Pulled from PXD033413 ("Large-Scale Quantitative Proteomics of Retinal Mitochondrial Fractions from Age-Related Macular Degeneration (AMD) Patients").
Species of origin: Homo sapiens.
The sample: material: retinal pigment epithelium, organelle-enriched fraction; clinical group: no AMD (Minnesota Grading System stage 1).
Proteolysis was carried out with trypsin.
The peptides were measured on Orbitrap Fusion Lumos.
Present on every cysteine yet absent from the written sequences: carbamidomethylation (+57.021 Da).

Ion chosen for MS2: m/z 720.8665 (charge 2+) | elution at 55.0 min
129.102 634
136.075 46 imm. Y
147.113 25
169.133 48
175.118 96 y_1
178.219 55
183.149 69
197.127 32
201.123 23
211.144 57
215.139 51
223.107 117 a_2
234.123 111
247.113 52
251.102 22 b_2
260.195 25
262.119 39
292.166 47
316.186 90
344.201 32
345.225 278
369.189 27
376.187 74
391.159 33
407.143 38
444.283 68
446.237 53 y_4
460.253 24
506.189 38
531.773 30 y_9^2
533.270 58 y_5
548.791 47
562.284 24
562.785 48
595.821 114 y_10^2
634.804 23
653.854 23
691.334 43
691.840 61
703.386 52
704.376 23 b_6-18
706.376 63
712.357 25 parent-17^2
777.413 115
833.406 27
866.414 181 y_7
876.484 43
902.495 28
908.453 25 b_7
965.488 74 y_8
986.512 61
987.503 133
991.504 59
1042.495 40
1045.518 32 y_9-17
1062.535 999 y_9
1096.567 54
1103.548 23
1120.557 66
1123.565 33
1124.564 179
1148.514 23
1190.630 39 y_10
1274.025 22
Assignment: SYKPVFWSPSSR
Confidence: confident
Matched intensity: 37% | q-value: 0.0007 | Source protein: Isoleucine--tRNA ligase, mitochondrial (IARS2, Q9NSE4) | Species: Homo sapiens | Neutral mass: 1439.718 Da